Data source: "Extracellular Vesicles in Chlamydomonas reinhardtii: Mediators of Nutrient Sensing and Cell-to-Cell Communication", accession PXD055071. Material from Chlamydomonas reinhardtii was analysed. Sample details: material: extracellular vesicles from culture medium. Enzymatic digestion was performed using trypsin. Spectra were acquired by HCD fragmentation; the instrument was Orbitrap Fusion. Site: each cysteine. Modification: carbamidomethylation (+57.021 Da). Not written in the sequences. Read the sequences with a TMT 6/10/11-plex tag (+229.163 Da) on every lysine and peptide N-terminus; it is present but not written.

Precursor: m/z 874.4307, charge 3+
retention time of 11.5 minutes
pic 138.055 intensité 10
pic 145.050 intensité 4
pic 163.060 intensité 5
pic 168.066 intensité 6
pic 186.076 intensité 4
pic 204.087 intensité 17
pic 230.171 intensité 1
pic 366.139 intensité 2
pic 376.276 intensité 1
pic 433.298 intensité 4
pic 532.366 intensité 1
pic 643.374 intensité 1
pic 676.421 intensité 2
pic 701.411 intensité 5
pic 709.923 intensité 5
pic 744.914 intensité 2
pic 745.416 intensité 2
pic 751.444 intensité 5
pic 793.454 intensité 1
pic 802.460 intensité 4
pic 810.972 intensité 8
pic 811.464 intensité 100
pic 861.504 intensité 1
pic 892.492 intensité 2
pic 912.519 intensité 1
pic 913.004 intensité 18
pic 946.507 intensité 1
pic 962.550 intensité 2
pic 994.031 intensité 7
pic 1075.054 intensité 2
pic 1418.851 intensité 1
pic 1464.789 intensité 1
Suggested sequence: NLTGQGSVGK plus an N-glycan near 1200 Da; its composition is open, taking the precursor as the M+2 isotope peak (prob. 0.90)
Interpreted peaks:
138.06: HexNAc fragment oxonium
168.07: HexNAc-2H2O oxonium
186.08: HexNAc-H2O oxonium
204.09: HexNAc oxonium
230.17: cleaved tag
366.14: HexHexNAc oxonium
376.28: y1
433.30: y2
532.37: y3
676.42: y5
709.92: Y0^2+
811.46: Y1^2+
861.50: y7
913.00: Y2^2+
962.55: y8
994.03: Y3^2+
1075.05: Y4^2+
1418.85: Y0